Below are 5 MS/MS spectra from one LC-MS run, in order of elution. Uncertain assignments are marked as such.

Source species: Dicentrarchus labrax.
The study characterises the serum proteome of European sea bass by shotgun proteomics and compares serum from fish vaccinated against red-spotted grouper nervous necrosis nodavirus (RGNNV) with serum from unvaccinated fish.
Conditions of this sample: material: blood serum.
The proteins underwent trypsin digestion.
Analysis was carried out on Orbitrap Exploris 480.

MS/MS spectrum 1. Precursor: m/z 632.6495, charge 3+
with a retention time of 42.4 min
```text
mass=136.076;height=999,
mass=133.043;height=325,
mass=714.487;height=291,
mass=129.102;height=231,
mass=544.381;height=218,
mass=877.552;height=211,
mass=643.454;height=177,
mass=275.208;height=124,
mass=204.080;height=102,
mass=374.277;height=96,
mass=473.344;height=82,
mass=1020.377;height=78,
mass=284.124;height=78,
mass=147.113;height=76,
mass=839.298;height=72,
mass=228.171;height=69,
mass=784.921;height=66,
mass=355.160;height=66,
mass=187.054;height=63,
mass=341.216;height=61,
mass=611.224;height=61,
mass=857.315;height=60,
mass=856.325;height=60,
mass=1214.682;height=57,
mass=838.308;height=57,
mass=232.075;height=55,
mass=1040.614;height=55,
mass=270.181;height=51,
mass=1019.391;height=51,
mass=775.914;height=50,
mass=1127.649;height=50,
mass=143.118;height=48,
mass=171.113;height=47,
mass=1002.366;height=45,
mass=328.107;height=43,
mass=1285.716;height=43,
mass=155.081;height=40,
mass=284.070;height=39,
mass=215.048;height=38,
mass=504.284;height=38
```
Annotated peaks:
129.102  y1-H2O
133.043  a1
136.076  imm Y
143.118  internal AV-CO
147.113  y1
155.081  internal PG
171.113  internal AV
204.080  a2
228.171  internal VK
232.075  b2
270.181  internal VAV
275.208  y2
328.107  b3-H2O
341.216  internal AVAV
374.277  y3
473.344  y4
544.381  y5
611.224  b6
643.454  y6
714.487  y7
775.914  y15++
838.308  b9-H2O
839.298  b9-NH3
856.325  b9
877.552  y8
1002.366  b10-NH3
1019.391  b10
1040.614  y9
1127.649  y10
1214.682  y11
1285.716  y12
Peptide call: C(cam)ANPGE(-h2o)ASSYYAVAVVKK (confidence 80%)

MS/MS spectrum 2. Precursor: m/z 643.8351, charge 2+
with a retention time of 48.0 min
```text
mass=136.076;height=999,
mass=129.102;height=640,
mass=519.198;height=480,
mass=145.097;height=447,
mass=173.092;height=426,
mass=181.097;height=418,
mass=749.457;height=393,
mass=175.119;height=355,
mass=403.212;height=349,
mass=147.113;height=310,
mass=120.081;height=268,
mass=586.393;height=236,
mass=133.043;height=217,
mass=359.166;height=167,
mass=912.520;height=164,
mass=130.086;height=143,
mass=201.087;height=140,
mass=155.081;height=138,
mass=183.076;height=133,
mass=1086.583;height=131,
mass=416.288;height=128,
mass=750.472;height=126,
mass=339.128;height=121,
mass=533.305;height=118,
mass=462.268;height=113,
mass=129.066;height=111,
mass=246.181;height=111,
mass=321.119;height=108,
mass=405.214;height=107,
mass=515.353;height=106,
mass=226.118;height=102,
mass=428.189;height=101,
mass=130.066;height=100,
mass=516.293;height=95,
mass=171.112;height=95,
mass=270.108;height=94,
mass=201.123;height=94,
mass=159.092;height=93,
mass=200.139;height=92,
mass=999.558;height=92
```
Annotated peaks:
129.102  y1-H2O
130.086  y1-NH3
136.076  imm Y
147.113  y1
171.112  internal AV
173.092  a2
183.076  b2-H2O
201.087  b2
246.181  y2
270.108  b3-H2O
405.214  internal YAVA
416.288  y4
515.353  y5
586.393  y6
749.457  y7
912.520  y8
999.558  y9
1086.583  y10
Peptide call: EASSYYAVAVVK (confidence 99%)
Bonds covered: 9 of 11
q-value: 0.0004
Residues the ladder does not order: E1-A2, A9-V10

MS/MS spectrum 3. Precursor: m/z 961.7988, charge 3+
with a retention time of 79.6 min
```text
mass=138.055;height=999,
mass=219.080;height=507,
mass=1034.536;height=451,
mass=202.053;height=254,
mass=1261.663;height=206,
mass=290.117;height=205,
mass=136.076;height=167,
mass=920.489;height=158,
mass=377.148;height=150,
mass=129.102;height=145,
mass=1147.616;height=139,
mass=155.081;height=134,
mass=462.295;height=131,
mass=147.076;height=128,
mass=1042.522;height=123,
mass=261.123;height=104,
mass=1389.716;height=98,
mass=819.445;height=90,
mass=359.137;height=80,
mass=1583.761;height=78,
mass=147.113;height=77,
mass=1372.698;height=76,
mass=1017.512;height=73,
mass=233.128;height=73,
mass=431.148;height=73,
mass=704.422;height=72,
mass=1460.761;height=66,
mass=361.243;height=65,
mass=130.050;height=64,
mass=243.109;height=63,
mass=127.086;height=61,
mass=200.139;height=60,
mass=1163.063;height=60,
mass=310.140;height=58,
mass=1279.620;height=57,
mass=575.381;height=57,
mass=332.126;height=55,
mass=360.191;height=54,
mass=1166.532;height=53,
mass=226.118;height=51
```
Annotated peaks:
130.050  y1-NH3
136.076  imm Y
147.076  y1
310.140  y2
431.148  b4
1042.522  y9
1583.761  y14
Peptide call: SNNDIVVSPTC(cam)LPVC(cam)GQPINHISAYQ (confidence 60%)

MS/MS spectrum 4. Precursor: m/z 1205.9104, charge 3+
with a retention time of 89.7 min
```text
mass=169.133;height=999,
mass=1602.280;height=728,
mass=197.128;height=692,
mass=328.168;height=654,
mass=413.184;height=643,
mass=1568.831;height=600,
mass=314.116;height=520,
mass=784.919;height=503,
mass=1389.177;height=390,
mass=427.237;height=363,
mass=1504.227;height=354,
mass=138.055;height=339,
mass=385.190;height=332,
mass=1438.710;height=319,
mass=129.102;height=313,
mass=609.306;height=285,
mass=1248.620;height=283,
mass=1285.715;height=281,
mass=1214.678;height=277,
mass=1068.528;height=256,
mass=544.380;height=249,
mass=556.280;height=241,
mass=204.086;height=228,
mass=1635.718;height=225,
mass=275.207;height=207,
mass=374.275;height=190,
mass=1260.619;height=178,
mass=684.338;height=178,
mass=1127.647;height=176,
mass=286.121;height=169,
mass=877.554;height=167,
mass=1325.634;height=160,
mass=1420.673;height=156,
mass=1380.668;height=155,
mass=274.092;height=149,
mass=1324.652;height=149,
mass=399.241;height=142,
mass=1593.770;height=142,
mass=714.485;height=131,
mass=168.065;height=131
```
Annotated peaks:
129.102  y1-H2O
169.133  internal VP-CO
197.128  internal VP
275.207  y2
286.121  a3
314.116  b3
328.168  internal PVM
374.275  y3
385.190  a4
413.184  b4
427.237  internal VPVM
544.380  y5
556.280  internal PVMVE
609.306  b6
684.338  internal PVMVEQ
714.485  y7
784.919  y15++
877.554  y8
1127.647  y10
1214.678  y11
1260.619  y23++
1285.715  y12
1324.652  y24++
1438.710  y26++
1504.227  y27++
1568.831  y15
1593.770  y29-NH3++
1602.280  y29++
Peptide call: C(pyrocam)GLVPVMVEQYDEAKC(cam)ANPGEASSYYAVAVVKK (confidence 70%)

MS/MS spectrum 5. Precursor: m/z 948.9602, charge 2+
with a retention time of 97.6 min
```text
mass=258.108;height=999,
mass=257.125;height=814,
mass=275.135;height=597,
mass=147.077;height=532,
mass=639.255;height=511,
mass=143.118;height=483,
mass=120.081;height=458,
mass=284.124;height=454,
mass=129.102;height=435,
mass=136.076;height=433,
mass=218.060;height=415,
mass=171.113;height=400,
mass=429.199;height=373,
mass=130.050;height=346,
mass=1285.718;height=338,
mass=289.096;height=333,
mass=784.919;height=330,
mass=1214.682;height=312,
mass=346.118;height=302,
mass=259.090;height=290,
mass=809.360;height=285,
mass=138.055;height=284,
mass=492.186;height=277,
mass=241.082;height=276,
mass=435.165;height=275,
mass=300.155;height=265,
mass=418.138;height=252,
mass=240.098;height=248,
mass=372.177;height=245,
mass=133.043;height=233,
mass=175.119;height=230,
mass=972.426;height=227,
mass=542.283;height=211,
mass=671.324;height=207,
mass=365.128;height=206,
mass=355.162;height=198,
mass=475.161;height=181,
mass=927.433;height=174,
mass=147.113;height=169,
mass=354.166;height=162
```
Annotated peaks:
129.102  y1-H2O
133.043  a1
136.076  imm Y
147.113  y1
784.919  y15++
1214.682  y11
1285.718  y12
Peptide call: C(cam)AN(-nh3)PGEASSYYAVAVVKK (confidence 35%)